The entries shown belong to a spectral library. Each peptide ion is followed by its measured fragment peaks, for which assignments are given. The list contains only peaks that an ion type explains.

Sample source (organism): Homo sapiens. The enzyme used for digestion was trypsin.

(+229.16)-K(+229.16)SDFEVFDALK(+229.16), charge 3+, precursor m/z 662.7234
120.081 308 imm F
230.170 666 intact tag
263.103 75 DF internal
334.140 74 FDA internal
376.276 696 y1
468.780 111 b4^2+
489.360 344 y2
533.303 809 b5^2+
560.397 807 y3
582.837 149 b6^2+
587.431 89 b1
675.423 478 y4
749.410 79 b9^2+
789.486 999 b3
822.492 424 y5
921.560 151 y6
936.549 64 b4
1037.602 117 a5
1050.610 69 y7
1065.596 297 b5
1164.665 78 b6
1197.683 83 y8
1426.763 406 b8
Confidence in the match: confident, 99%

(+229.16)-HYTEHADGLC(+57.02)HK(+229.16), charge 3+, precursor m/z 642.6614
110.072 999 imm H
133.043 42 imm C(cam)
136.076 46 imm Y
230.170 520 intact tag
267.108 25 EH internal
286.139 25 DGL internal
298.097 32 C(+57.02)H internal
324.132 38 HAD internal
339.234 33 a1
367.228 201 b1
376.275 458 y1
381.154 33 HADG internal
449.225 31 b5^2+
513.333 353 y2
530.294 98 b2
542.248 28 b7^2+
613.324 33 b3-18
631.341 139 b3
673.361 214 y3
742.369 47 b4-18
760.382 473 b4
786.451 34 y4
843.471 91 y5
897.436 34 b5
958.506 52 y6
Confidence in the match: confident, 99%

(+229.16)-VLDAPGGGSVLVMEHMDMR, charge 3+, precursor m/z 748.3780
110.072 342 imm H
212.104 77 PGG internal
230.170 260 intact tag
301.242 66 a1
306.159 999 y2
557.349 703 b3
628.387 782 b4
689.282 234 y5
782.454 74 b6
949.372 340 y7
965.515 104 b9-18
983.535 138 b9
1048.434 127 y8
1161.508 82 y9
Confidence in the match: confident, 99%

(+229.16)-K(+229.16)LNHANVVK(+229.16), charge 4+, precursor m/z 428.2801
110.071 999 imm H
186.088 101 AN internal
186.124 97 NV-28 internal
214.120 19 NV internal
230.170 322 intact tag
294.218 21 b1^2+
350.758 32 b2^2+
359.250 24 y1-17
376.275 759 y1
407.781 638 b3^2+
467.798 27 b4-17^2+
475.343 637 y2
476.308 245 b4^2+
511.829 37 b5^2+
568.852 86 b6^2+
574.412 123 y3
688.456 160 y4
814.552 109 b3
951.617 78 b4
Confidence in the match: confident, 99%

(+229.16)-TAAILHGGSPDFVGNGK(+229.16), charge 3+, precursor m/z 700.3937
110.072 999 imm H
195.087 48 HG internal
213.087 180 PD internal
230.170 327 intact tag
331.218 45 b1
376.278 32 y1
402.255 99 b2
433.297 164 y2
447.273 39 b7^2+
473.298 389 b3
475.782 35 b8^2+
547.337 56 y3
558.383 41 a4
586.376 619 b4
604.361 424 y4
703.432 128 y5
836.524 35 b6
850.500 39 y6
1062.569 37 y8
Confidence in the match: confident, 99%

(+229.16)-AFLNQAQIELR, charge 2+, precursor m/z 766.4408
120.080 118 imm F
158.092 120 y1-17
175.119 511 y1
230.170 999 intact tag
273.213 220 a1
288.203 578 y2
301.208 566 b1
420.286 112 a2
448.277 258 b2
530.335 117 y4
675.398 398 b4
803.463 181 b5
874.491 186 b6
1002.559 162 b7
1231.673 217 y10
Confidence in the match: confident, 99%